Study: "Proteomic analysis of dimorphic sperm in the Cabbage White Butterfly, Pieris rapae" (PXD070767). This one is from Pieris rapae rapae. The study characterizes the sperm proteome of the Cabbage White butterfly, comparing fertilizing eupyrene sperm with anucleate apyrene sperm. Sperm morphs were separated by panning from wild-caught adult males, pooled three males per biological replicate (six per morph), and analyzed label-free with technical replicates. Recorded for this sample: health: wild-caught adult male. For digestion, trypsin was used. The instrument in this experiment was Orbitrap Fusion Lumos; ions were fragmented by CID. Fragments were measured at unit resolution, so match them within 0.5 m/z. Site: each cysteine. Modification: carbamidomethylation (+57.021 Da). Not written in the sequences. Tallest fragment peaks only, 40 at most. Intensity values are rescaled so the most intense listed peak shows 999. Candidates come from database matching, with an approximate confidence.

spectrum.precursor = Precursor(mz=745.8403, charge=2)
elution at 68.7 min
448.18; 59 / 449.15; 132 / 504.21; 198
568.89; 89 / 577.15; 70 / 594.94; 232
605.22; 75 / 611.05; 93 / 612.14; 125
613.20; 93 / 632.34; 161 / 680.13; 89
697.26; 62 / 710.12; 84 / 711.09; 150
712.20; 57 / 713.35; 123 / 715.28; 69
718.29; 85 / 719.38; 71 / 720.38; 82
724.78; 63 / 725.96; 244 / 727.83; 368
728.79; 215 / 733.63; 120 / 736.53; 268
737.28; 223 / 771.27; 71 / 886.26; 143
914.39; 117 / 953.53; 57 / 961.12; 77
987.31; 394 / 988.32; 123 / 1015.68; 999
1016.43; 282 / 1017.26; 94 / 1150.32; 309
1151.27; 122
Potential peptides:
1) GGILYTDCYCLR - 99%
Mods: only the fixed ones | Chemical formula: C64H99N17O20S2 | Explained intensity: 27% | Protein: Uncharacterized protein (PMACD_LOCUS2905, A0A821NUR2) | Position in protein: 19-30 | Precursor neutral mass: 1489.666 Da
Ion assignments:
448.18; 59 (y3) / 449.15; 132 (unknown) / 504.21; 198 (b5)
568.89; 89 (unknown) / 577.15; 70 (unknown) / 594.94; 232 (unknown)
605.22; 75 (b6) / 611.05; 93 (unknown) / 612.14; 125 (unknown)
613.20; 93 (unknown) / 632.34; 161 (y9^2) / 680.13; 89 (unknown)
697.26; 62 (unknown) / 710.12; 84 (unknown) / 711.09; 150 (unknown)
712.20; 57 (unknown) / 713.35; 123 (unknown) / 715.28; 69 (unknown)
718.29; 85 (unknown) / 719.38; 71 (unknown) / 720.38; 82 (b7)
724.78; 63 (unknown) / 725.96; 244 (unknown) / 727.83; 368 (unknown)
728.79; 215 (unknown) / 733.63; 120 (unknown) / 736.53; 268 (unknown)
737.28; 223 (unknown) / 771.27; 71 (y5) / 886.26; 143 (y6)
914.39; 117 (unknown) / 953.53; 57 (unknown) / 961.12; 77 (unknown)
987.31; 394 (y7) / 988.32; 123 (y7 M+1) / 1015.68; 999 (unknown)
1016.43; 282 (unknown) / 1017.26; 94 (unknown) / 1150.32; 309 (y8)
1151.27; 122 (y8 M+1)